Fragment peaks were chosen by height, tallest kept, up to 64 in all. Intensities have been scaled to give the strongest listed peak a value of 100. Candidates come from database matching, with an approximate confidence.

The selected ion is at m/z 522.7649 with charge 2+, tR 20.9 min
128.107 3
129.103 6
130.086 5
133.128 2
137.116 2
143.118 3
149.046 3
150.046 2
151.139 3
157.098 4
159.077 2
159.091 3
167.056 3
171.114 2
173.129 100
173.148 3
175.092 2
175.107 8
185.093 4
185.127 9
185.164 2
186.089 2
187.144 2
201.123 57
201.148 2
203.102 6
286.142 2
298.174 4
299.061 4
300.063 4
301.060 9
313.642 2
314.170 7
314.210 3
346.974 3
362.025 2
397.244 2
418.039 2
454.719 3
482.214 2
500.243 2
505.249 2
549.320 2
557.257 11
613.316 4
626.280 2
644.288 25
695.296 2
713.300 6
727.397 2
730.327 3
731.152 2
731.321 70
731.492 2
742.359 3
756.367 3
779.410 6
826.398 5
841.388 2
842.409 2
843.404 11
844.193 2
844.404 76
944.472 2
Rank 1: TVISSGGEER[Label:13C(6)15N(4)] (99%)
Chemical formula: C35[13C]6H71N9[15N]4O18; Theoretical neutral mass: 1043.5123 Da; Precursor mass error: +2.8 ppm; Matched intensity: 69%; Cleavages seen: 6 of 9; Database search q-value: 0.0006; From protein: Histone-lysine N-methyltransferase 2A (KMT2A, Q03164); Location: 2687-2696; Neutral mass: 1043.515 Da
Annotation:
y1	185.127
y2	314.170
y5	557.257
y6	644.288
y7	731.321
y8	844.404
b2	201.123
b3	314.210
y6-H2O	626.280
y6-H2O++	313.642
y8-H2O	826.398
a2	173.129

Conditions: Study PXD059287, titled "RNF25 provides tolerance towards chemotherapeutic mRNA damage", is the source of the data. Source organism: Homo sapiens. Sample details: strain: HAP1; material: cells; dose: 5 µM; time: 4 hours; extract: diGly (ubiquitin remnant) peptide enrichment. Protease for the digest: trypsin. Measured on Q Exactive Plus (HCD).